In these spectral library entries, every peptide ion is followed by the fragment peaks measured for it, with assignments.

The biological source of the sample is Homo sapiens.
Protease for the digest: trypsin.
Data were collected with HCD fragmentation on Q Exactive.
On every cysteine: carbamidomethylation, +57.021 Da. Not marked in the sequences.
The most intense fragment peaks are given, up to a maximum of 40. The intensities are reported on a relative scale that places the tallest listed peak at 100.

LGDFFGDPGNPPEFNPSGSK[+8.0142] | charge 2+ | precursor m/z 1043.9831
120.081=36 <imm. F>
136.075=7
137.116=8 <y1-H2O>
183.149=8
185.127=7
211.143=14
267.148=9 <int(FF-CO)>
269.124=15 <int(PGN)>
286.139=33 <b3>
287.138=6
292.128=8
295.143=10 <int(FF)>
299.177=7 <y3>
320.123=20 <int(GDF)>
324.227=14
388.186=12
405.212=19 <a4>
433.207=10 <b4>
465.254=7 <y5-H2O>
467.193=13 <int(GDFF)>
483.263=35 <y5>
522.279=9
534.266=9 <y10++>
552.281=7 <a5>
580.276=7 <b5>
585.265=17 <int(PPEFN)>
597.306=13 <y6>
609.312=15
615.347=7
722.402=6
743.372=7
744.376=13 <y7>
752.322=14 <b7>
970.467=11 <y9>
1020.436=9 <b10>
1045.616=100
1049.514=7 <y10-H2O>
1067.522=94 <y10>
1100.532=13
1335.636=29 <y13>
Reliability: 99%